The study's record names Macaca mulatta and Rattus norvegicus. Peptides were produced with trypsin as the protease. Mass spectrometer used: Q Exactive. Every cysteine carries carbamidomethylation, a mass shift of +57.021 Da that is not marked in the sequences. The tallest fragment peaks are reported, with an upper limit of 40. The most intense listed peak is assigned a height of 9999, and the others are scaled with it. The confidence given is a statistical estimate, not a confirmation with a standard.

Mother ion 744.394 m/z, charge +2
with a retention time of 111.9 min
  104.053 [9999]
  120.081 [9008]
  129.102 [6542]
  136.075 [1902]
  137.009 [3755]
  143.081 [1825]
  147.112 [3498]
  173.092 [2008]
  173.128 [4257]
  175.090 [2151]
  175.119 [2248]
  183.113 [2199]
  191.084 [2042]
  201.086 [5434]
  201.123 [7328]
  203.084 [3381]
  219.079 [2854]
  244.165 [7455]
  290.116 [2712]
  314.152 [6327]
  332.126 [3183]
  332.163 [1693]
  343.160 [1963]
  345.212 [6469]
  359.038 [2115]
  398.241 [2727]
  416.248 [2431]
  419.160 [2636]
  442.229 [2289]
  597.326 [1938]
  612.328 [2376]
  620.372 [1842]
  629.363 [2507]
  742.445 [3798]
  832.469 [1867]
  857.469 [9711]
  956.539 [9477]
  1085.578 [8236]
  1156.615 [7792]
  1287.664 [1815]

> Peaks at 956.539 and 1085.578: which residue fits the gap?
Here the gap is 129.039, a match for glutamate (E) with its residue mass of 129.043.

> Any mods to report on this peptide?
No, none.

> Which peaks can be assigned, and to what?
y(1) 147.112, y(2) 244.165, y(3) 345.212, y(4) 416.248, y(6) 629.363, y(7) 742.445, y(8) 857.469, y(9) 956.539, y(10) 1085.578, y(11) 1156.615, y(12) 1287.664, b(2) 201.123, b(3) 332.163, y(1)-H2O 129.102, y(4)-H2O 398.241, y(6)-NH3 612.328, b(2)-H2O 183.113, b(3)-H2O 314.152, a(2) 173.128, internal AT 173.092, internal MA-CO 175.090, internal SM-CO 191.084, internal AE 201.086, internal MA 203.084, internal SM 219.079, internal SMA 290.116, internal MAE 332.126, internal DLN 343.160, internal SMAE 419.160, internal VDLN 442.229, imm(M) 104.053

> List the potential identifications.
{"ISMAEVDLNVATPK": "high"}

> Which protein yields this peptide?
AHNAK nucleoprotein (AHNAK, A0A5F7ZZ82, Macaca mulatta), residues 658 to 671.

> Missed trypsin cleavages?
Count: 0.

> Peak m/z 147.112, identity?
The peak at m/z 147.112 is y(1): the last residue (K), charge 1+.